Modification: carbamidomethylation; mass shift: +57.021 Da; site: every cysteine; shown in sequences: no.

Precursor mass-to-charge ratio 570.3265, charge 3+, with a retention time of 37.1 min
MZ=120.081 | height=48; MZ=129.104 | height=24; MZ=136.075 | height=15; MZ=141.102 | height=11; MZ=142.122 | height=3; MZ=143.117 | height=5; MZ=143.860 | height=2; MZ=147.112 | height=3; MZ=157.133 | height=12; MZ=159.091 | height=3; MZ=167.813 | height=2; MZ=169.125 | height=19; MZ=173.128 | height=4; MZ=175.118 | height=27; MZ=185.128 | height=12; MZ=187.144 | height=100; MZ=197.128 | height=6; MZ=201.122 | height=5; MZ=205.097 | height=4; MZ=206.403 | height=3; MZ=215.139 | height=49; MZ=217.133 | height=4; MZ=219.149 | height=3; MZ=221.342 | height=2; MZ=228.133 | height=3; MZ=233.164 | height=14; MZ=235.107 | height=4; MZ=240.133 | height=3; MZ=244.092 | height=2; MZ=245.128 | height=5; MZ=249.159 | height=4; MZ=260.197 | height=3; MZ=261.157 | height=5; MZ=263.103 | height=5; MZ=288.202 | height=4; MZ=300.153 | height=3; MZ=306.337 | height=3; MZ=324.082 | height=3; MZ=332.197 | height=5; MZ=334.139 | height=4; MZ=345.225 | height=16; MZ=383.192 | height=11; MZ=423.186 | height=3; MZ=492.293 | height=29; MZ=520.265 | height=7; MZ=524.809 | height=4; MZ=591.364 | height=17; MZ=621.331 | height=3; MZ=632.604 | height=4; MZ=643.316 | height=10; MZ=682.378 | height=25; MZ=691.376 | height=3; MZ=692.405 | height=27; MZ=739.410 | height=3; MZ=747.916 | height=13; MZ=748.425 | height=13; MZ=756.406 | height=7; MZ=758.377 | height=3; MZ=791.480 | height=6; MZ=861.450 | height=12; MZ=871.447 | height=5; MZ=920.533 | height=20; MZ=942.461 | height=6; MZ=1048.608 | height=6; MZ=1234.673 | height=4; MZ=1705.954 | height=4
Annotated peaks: y1 +R = 175.118 | y2 +I = 288.202 | y3 +G = 345.225 | y4 +F = 492.293 | y5 +V = 591.364 | y6 +T = 692.405 | y7 +V = 791.480 | y8 +E = 920.533 | y9 +K = 1048.608 | y9^2 = 524.809 | y11 +GE = 1234.673 | y12^2 +F = 691.376 | y13^2 +L = 747.916 | b2 +TL = 215.139 | y12-H2O^2 = 682.378 | y13-NH3^2 = 739.410 | b2-H2O = 197.128 | a2 = 187.144 | VT-CO internal = 173.128 | VT internal = 201.122 | FG internal = 205.097 | LF-CO internal = 233.164 | LF internal = 261.157 | FGE internal = 334.139 | imm(F) = 120.081 | y13^2 isotope = 748.425
Best match: TLLFGEKEVTVFGIR (tentative) / TLLFGEKEVTVFGLR (tentative)
Precursor neutral mass: 1707.958 Da

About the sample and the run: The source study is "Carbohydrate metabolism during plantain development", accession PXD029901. The sample was sourced from Musa AAB Group. Experimental condition: material: fruit pulp; extract: phenol extraction, ammonium acetate precipitation, tryptic digest. The digest was prepared with trypsin. Recorded on Q Exactive.